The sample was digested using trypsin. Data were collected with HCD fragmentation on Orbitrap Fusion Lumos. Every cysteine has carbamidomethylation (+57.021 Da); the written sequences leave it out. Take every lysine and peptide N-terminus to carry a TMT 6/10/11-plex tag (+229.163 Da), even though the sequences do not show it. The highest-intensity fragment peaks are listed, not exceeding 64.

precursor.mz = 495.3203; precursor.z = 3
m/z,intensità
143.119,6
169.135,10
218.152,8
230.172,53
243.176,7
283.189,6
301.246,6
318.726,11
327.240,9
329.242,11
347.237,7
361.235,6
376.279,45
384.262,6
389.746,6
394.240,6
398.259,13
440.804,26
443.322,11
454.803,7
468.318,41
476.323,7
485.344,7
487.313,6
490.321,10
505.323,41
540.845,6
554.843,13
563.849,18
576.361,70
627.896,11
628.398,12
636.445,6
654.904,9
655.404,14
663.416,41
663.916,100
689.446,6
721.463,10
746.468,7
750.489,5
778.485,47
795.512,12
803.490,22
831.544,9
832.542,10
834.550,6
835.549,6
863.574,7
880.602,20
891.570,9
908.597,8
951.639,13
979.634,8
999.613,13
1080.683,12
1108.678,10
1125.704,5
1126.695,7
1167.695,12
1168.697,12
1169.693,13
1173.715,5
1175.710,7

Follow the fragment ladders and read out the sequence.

With a charge of 3+, the precursor at m/z 495.3203 amounts to 1482.939 Da as a neutral molecule.

y series, C-terminal residue first, counted from water plus a proton (19.018):
y1 376.279: +357.261 = K(+229.16)
y2 505.323: +129.044 = E
y3 576.361: +71.038 = A
y4 689.446: +113.085 = L/I
y5 746.468: +57.022 = G
y6 803.490: +57.022 = G
y8 999.613: +196.123 = a gap consistent with P + V
How far from the last y ion to MH+? 484.33 = a gap consistent with R + V, after taking off the terminal +229.16

From a start of one proton (1.007), the b ions read from the N-terminal end:
b1 329.242: +328.235 = V with the terminal +229.16
b2 485.344: +156.102 = R
b(n) 795.512: +310.168 = residues not identified by this step
b(n) 908.597: +113.085 = L/I
b(n) 979.634: +71.037 = A
b(n) 1108.678: +129.044 = E
What is left from the last b ion to MH+ less water: 357.26 = K(+229.16)

These singly charged ions give only part of the sequence: VR[gap 196.123]GGLAEK. L = Leu or Ile.

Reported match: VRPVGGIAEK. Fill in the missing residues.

- PV: calculated 196.121, observed 196.123
The whole peptide comes to 1482.929 Da, against 1482.939 measured.

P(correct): 99%
Peaks accounted for: 376.279 (y1+), 505.323 (y2+), 576.361 (y3+), 689.446 (y4+), 746.468 (y5+), 803.490 (y6+), 999.613 (y8+), 329.242 (b1+), 485.344 (b2+), 243.176 (b2++), 795.512 (b6+), 398.259 (b6++), 908.597 (b7+), 454.803 (b7++), 979.634 (b8+), 490.321 (b8++), 1108.678 (b9+), 554.843 (b9++), 487.313 (y2-H2O+), 468.318 (b2-NH3+), 283.189 (b3-NH3++), 721.463 (b5-NH3+), 361.235 (b5-NH3++), 778.485 (b6-NH3+), 389.746 (b6-NH3++), 891.570 (b7-NH3+), 301.246 (a1+), 880.602 (a7+), 951.639 (a8+), 1080.683 (a9+), 230.172 (whole tag)